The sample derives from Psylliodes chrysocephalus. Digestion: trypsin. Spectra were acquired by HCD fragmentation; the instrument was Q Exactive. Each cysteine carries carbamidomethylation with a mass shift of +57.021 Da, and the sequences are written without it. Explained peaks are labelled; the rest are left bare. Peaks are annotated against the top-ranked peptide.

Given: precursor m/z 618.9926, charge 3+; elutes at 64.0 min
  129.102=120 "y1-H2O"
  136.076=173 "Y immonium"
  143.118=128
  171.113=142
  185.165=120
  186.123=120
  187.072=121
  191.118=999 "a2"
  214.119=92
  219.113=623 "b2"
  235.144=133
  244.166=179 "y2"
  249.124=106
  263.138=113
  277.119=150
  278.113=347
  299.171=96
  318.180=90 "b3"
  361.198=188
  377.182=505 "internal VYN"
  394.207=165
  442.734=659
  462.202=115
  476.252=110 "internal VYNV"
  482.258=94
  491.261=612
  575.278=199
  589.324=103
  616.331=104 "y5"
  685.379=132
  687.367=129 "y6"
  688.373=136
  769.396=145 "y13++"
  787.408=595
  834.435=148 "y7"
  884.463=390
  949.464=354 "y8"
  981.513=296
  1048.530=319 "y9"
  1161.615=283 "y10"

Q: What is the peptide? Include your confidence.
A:
#1 AFVYNVLVDFADEKPK [firm, 99%]